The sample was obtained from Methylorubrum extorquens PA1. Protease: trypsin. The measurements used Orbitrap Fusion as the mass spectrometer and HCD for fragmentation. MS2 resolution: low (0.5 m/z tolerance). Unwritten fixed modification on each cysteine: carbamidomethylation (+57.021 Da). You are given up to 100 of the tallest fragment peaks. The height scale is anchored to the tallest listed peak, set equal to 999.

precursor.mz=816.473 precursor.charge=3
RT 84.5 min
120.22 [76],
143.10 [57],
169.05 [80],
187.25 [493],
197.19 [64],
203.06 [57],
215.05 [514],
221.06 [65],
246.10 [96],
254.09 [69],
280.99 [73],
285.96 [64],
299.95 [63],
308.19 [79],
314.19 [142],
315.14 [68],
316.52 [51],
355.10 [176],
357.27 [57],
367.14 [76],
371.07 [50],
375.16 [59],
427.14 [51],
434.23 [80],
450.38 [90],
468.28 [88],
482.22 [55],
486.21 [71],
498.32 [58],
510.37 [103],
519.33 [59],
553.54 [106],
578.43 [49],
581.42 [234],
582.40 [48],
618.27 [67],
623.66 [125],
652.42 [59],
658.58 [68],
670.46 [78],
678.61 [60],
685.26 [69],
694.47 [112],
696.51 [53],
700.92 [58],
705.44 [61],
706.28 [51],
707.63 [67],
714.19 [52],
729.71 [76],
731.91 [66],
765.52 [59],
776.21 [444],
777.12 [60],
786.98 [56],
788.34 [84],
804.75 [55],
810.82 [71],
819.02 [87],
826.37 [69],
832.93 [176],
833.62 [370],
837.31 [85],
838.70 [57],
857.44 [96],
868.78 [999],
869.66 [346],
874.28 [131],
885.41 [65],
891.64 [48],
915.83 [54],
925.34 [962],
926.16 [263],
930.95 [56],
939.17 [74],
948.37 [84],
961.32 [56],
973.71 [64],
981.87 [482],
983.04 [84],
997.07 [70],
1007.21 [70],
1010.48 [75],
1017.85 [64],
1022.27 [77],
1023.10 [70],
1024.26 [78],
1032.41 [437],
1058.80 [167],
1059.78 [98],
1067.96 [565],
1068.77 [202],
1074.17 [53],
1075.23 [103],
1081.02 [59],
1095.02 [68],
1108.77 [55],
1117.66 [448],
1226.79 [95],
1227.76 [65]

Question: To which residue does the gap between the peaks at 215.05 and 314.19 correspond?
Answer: The residue matching the gap of 99.14 is valine (V), residue mass 99.07.

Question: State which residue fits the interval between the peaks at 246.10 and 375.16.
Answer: Taking the difference yields 129.06, in agreement with glutamate (E), residue mass 129.04.

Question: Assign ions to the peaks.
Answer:
246.10 y2 +AR
375.16 y3 +E
1226.79 y12
776.21 y15^2 +PAR
832.93 y16^2 +N
868.78 y17^2 +A
925.34 y18^2 +I
981.87 y19^2 +L
1032.41 y20^2 +T
1067.96 y21^2 +A
215.05 b2 +TL
314.19 b3 +V
486.21 b5 +AT
197.19 b2-H2O
468.28 b5-H2O
581.42 b6-H2O
694.47 b7-H2O
765.52 b8-H2O
187.25 a2
1058.80 y10 or y21-H2O^2
582.40 b6-H2O isotope
1227.76 y12 isotope

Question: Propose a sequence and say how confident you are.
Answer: TLVATLIANPARPAITDAVLAEAR
Certainty: near certain, 99%

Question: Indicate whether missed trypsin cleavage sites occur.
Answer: It has none.

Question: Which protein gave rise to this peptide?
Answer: Phosphoserine phosphatase (serB, A0AAX3W9Z8), residues 2 to 25 (not unique: other genes encoding it, 1).

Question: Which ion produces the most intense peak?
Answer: That's y17^2 at m/z 868.78, in other words the last 17 residues (ANPARPAITDAVLAEAR), charge 2+.